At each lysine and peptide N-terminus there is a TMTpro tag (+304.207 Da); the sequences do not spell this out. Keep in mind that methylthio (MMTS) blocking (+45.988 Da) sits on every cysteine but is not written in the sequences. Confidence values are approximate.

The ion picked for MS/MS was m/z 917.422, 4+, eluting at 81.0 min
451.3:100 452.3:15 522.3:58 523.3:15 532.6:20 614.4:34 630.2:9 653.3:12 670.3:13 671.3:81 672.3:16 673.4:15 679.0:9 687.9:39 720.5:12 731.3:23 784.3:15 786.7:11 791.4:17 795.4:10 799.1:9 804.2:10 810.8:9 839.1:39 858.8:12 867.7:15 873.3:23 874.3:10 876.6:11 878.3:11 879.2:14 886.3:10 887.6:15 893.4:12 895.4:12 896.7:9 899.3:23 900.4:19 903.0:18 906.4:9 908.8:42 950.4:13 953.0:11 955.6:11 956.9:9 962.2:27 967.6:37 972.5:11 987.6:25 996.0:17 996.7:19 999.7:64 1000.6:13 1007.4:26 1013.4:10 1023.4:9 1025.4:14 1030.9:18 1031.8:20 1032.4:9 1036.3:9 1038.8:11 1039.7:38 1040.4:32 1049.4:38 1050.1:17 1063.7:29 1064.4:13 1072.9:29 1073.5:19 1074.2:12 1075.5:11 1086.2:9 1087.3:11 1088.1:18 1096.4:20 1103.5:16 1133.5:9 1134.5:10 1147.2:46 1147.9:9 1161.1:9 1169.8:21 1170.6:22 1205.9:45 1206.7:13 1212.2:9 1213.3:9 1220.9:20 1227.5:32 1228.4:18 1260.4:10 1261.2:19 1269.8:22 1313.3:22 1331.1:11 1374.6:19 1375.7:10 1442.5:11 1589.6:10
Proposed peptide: EGTQASEGYFSQSQEEEFAQSEELCAK
Confidence in the match: 99%
Also possible: -
Molecular formula: C143[13C]14H238N34[15N]4O58S2 | Explained intensity: 44% | Protein: Drebrin (DBN1, Q16643) | Residues: 589-615 | Protein's organism: Homo sapiens | Precursor neutral mass: 3665.659 Da | Stretches of unproven order: E1-A5, F18-A19, Q20-S21
Ions assigned:
ion	m/z
y(1)	451.3
y(3)	671.3
y(2)	522.3
y(17)++	1147.2
b(19)++	1205.9
b(13)++	839.1
b(10)++	687.9
y(15)++	1039.7
b(15)++	967.6
b(9)++	614.4
b(9)	1227.5
b(7)	1007.4
b(21)++	1313.3
b(17)++	1096.4
b(10)	1374.6
b(9) isotope	1228.4
b(14)++	903.0
y(14)++	996.0
b(5)	791.4
y(16)++	1103.5
y(3) isotope	672.3
y(1) isotope	452.3
y(4)	784.3
y(2) isotope	523.3
y(6)-NH3	1025.4
b(8)	1064.4
y(5)-H2O	895.4
y(3)-H2O	653.3
b(6)	878.3
b(10) isotope	1375.7
b(12)	1589.6

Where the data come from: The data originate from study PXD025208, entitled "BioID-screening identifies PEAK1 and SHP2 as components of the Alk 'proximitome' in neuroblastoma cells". The sample was sourced from Homo sapiens. Experimental condition: strain: neuroblastoma cell line expressing inducible ALK-BirA*; material: cells; extract: streptavidin pull-down of biotinylated proteins. Peptides were generated by digestion with trypsin. For these measurements the instrument was Orbitrap Fusion Lumos and fragmentation was done by CID. Fragment masses are of low resolution, good to about 0.5 m/z.